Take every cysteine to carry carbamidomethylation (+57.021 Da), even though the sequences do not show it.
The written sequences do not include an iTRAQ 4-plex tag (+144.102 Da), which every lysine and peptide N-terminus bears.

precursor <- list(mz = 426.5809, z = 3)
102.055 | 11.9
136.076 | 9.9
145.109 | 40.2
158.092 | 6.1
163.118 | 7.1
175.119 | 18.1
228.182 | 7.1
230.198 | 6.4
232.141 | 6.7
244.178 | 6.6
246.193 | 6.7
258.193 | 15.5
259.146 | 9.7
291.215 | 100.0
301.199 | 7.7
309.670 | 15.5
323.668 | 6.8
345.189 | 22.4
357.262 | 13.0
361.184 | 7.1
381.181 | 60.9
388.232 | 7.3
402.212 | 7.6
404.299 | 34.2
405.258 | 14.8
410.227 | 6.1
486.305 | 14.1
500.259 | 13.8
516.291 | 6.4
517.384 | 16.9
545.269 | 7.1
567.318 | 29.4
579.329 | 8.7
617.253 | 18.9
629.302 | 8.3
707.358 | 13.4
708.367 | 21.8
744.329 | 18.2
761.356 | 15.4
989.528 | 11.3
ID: SEREDLIK (confidence 99%)
Modifications: only the fixed ones | Molecular formula: C49[13C]6H96N14[15N]2O18 | Calculated mass: 1276.7231 Da | Mass error: -1.7 ppm | Explained intensity: 53% | Bond coverage: 7 of 7 | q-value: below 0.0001 | Protein match: Cytochrome c, testis-specific (Cyct, P00015) | Location: 90-97 | Residues whose order the peaks leave open: none
Marked peaks: 102.055 (immonium E), 145.109 (cleaved tag), 232.141 (b1), 259.146 (b3^2), 291.215 (y1), 323.668 (b4^2), 361.184 (b2), 381.181 (b5^2), 404.299 (y2), 500.259 (b3-NH3), 517.384 (y3), 629.302 (b4-NH3), 744.329 (b5-NH3), 761.356 (b5)

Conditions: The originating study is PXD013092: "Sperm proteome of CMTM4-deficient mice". The sample is from Mus musculus. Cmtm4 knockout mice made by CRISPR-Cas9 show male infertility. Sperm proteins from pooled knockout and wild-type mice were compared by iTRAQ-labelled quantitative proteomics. Sample conditions: material: sperm; itraq mix: Cmtm4 knockout and wild type. Proteolysis was carried out with trypsin. Tandem mass spectra were obtained on Q Exactive.